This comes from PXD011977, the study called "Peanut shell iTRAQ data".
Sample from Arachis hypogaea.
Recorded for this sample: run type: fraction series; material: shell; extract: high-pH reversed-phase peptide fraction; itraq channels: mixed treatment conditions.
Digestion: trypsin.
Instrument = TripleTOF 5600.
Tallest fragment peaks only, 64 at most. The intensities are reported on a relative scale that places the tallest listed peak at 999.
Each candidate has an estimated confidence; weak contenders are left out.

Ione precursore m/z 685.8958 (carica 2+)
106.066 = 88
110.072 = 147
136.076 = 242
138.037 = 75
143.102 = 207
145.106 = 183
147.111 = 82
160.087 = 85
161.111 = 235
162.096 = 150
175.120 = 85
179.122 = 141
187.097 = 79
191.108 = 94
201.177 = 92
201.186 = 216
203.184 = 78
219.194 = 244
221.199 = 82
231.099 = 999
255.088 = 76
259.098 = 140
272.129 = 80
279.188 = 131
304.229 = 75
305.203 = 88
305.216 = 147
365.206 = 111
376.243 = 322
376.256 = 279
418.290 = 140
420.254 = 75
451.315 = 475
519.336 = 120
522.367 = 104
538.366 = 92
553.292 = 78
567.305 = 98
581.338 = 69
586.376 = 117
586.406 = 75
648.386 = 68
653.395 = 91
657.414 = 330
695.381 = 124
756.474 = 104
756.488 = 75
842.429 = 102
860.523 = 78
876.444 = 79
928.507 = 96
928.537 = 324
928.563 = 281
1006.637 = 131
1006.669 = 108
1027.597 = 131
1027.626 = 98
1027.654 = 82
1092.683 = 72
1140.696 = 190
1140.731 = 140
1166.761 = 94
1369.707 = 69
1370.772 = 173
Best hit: [+304.2054]-APIAVGDVIPD, 99%
PTMs: an iTRAQ 8-plex tag on the N-terminus; Calculated monoisotopic mass: 1369.7760 Da; Precursor mass error: +0.8 ppm; Bonds covered: 7 of 10; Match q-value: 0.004; Specificity: one end was not made by the enzyme; Residues the ladder does not order: P2-I3, G6-D7, P10-D11
Fragment ions:
106.066 = 88 n/a
110.072 = 147 n/a
136.076 = 242 n/a
138.037 = 75 n/a
143.102 = 207 n/a
145.106 = 183 n/a
147.111 = 82 n/a
160.087 = 85 n/a
161.111 = 235 n/a
162.096 = 150 n/a
175.120 = 85 n/a
179.122 = 141 n/a
187.097 = 79 n/a
191.108 = 94 n/a
201.177 = 92 n/a
201.186 = 216 n/a
203.184 = 78 n/a
219.194 = 244 n/a
221.199 = 82 n/a
231.099 = 999 y2
255.088 = 76 n/a
259.098 = 140 n/a
272.129 = 80 n/a
279.188 = 131 n/a
304.229 = 75 n/a
305.203 = 88 n/a
305.216 = 147 n/a
365.206 = 111 n/a
376.243 = 322 n/a
376.256 = 279 b1
418.290 = 140 n/a
420.254 = 75 n/a
451.315 = 475 n/a
519.336 = 120 n/a
522.367 = 104 n/a
538.366 = 92 n/a
553.292 = 78 internal PIAVGD
567.305 = 98 n/a
581.338 = 69 n/a
586.376 = 117 b3
586.406 = 75 n/a
648.386 = 68 n/a
653.395 = 91 n/a
657.414 = 330 b4
695.381 = 124 n/a
756.474 = 104 n/a
756.488 = 75 b5
842.429 = 102 n/a
860.523 = 78 n/a
876.444 = 79 n/a
928.507 = 96 n/a
928.537 = 324 b7
928.563 = 281 n/a
1006.637 = 131 n/a
1006.669 = 108 n/a
1027.597 = 131 b8
1027.626 = 98 n/a
1027.654 = 82 n/a
1092.683 = 72 n/a
1140.696 = 190 b9
1140.731 = 140 n/a
1166.761 = 94 n/a
1369.707 = 69 n/a
1370.772 = 173 precursor